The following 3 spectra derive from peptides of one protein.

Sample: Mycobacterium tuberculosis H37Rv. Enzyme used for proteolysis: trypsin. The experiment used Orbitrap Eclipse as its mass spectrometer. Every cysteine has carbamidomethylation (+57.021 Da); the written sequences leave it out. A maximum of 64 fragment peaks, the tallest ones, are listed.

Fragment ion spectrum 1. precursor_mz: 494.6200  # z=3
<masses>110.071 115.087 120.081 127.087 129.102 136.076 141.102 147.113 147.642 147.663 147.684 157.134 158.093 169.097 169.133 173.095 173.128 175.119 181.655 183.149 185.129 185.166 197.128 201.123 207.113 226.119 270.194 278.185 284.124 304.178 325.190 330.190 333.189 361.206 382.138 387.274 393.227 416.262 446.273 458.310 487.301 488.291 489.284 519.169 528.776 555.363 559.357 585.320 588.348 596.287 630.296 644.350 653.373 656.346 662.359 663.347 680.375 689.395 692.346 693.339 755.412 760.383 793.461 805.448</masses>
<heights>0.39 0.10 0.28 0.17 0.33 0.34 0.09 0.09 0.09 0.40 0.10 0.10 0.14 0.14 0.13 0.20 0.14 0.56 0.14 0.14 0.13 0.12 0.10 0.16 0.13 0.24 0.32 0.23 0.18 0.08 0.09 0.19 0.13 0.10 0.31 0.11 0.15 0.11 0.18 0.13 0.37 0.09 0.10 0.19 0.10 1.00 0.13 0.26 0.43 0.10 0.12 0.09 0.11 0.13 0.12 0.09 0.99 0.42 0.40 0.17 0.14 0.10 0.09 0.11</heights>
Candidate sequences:
1. RLPPTDLTTAQLR: 99%
Fragment ions:
| m/z | ion |
|---|---|
| 680.375 | b6 |
| 175.119 | y1 |
| 588.348 | y5 |
| 689.395 | y6 |
| 487.301 | y4 |
| 270.194 | b2 |
| 127.087 | b2-NH3²⁺ |
| 393.227 | y7-NH3²⁺ |
| 158.093 | y1-NH3 |
| 662.359 | b6-H2O |
| 416.262 | y3 |
| 663.347 | b6-NH3 |
| 793.461 | b7 |

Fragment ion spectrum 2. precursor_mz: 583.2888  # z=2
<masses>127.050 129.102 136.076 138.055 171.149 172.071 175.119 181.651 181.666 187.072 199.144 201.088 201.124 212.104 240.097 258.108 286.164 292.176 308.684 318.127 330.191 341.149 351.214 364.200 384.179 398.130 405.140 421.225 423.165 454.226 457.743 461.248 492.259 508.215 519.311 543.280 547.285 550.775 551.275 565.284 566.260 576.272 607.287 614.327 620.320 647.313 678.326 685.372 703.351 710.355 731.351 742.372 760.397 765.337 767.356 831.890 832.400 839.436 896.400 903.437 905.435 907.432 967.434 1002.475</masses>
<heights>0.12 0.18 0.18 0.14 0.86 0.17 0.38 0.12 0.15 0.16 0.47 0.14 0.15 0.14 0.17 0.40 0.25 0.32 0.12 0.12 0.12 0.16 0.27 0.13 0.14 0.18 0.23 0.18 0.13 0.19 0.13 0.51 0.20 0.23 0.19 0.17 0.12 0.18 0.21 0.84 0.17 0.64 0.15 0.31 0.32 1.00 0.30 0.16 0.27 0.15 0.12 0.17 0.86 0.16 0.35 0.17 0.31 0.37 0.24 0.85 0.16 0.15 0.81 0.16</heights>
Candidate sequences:
1. VVAEM[+15.9949]QAVM[+15.9949]R: 99%
Fragment ions:
| m/z | ion |
|---|---|
| 171.149 | a2 |
| 903.437 | y8-CH4SO |
| 967.434 | y8 |
| 199.144 | b2 |
| 175.119 | y1 |
| 767.356 | y6 |
| 620.320 | y5 |
| 832.400 | y7-CH4SO |
| 703.351 | y6-CH4SO |
| 896.400 | y7 |
| 492.259 | y4 |
| 421.225 | y3 |
| 384.179 | y6²⁺ |

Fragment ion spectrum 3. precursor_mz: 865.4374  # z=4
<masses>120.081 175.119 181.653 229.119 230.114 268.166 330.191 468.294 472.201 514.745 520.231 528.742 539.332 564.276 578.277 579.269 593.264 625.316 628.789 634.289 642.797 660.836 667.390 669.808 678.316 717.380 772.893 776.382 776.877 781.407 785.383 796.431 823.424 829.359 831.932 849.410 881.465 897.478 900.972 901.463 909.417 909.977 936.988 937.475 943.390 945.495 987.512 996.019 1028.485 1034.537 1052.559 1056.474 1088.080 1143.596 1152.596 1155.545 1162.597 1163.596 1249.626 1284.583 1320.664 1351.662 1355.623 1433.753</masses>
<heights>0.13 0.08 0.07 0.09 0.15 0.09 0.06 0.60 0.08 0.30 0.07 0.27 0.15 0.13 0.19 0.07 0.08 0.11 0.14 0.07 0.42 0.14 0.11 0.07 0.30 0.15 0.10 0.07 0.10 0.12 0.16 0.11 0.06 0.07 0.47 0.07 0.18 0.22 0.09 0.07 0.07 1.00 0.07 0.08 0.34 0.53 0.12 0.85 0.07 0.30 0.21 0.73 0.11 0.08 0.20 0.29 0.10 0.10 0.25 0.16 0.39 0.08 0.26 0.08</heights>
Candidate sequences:
1. FDGVHSADNLVEAITAGVTQIASQHTEQAPPVR: 99%
Fragment ions:
| m/z | ion |
|---|---|
| 909.977 | y17²⁺ |
| 996.019 | y19²⁺ |
| 1056.474 | b10 |
| 468.294 | y4 |
| 945.495 | y18²⁺ |
| 831.932 | y15²⁺ |
| 642.797 | b12²⁺ |
| 1320.664 | y12 |
| 943.390 | b9 |
| 1034.537 | y9 |
| 678.316 | b13²⁺ |
| 1155.545 | b11 |
| 528.742 | b10²⁺ |
| 1355.623 | b13 |
| 1249.626 | y11 |
| 897.478 | y8 |
| 1052.559 | y20²⁺ |
| 1152.596 | y22²⁺ |
| 578.277 | b11²⁺ |
| 881.465 | y16²⁺ |
| 1284.583 | b12 |
| 785.383 | b15²⁺ |
| 539.332 | y5 |
| 717.380 | y13²⁺ |
| 230.114 | TQ internal |
| 660.836 | y12²⁺ |
| 120.081 | immonium F |
| 781.407 | y14²⁺ |
| 987.512 | y19-NH3²⁺ |
| 625.316 | y11²⁺ |
| 796.431 | y7 |
| 1088.080 | y21²⁺ |
| 667.390 | y6 |
| 776.877 | b15-H2O²⁺ isotope |
| 772.893 | y14-NH3²⁺ |
| 1163.596 | y10 isotope |
| 1162.597 | y10 |
| 900.972 | y17-H2O²⁺ |
| 229.119 | VE internal |
| 1143.596 | y22-H2O²⁺ |
| 1433.753 | y13 |
| 472.201 | b9²⁺ |
| 175.119 | y1 |
| 776.382 | b15-H2O²⁺ |
| 901.463 | y17-NH3²⁺ |
| 936.988 | y18-NH3²⁺ |
| 520.231 | b10-NH3²⁺ |
| 1028.485 | a10 |
| 669.808 | b13-NH3²⁺ |
| 849.410 | b17²⁺ |
| 634.289 | b12-NH3²⁺ |
| 823.424 | y15-NH3²⁺ |

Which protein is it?
ESX-1 secretion system protein EccCb1 (eccCb1, P9WNB1).

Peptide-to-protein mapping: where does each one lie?
VVAEMQAVMR (146-155), FDGVHSADNLVEAITAGVTQIASQHTEQAPPVR (290-322), RLPPTDLTTAQLR (449-461).

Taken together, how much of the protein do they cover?
9% (56 of 591 residues).